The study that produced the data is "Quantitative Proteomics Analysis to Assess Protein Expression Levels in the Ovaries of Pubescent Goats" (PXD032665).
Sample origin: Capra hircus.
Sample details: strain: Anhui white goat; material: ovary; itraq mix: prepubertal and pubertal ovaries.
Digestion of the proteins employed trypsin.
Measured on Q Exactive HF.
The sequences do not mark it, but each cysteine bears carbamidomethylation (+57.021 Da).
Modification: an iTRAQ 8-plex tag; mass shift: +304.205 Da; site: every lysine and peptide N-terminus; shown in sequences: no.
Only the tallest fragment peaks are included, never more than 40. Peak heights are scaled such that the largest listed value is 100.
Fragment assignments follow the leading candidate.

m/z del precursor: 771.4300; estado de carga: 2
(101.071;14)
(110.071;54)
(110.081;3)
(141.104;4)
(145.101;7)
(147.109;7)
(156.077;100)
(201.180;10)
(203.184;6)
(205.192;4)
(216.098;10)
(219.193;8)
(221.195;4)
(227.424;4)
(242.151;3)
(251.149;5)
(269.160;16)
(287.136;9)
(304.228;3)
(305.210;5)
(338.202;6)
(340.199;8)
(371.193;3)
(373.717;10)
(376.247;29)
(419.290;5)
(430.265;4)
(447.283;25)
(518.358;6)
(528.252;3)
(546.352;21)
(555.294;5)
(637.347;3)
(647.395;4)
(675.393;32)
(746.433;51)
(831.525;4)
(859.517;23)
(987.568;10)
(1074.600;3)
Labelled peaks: Imm-Q at 101.071; Imm-H at 110.071; y1 at 156.077; int QS at 216.098; int LQ at 242.151; y2-H2O at 251.149; y2 at 269.160; int SQA at 287.136; tag ion at 305.210; y3 at 340.199; int AVEA at 371.193; b1 at 376.247; a2 at 419.290; b2 at 447.283; a3 at 518.358; b3 at 546.352; y5 at 555.294; a4 at 647.395; b4 at 675.393; b5 at 746.433; a6 at 831.525; b6 at 859.517; b7 at 987.568; b8 at 1074.600
Leading candidate: AAVEALQSQALH
How sure: 99%
Runners-up: none
Modified residues: only the fixed ones
Chemical formula: C60[13C]7H112N19[15N]O21
Calculated mass: 1540.8516 Da
Matched intensity: 84%
Cleavages seen: 11 of 11
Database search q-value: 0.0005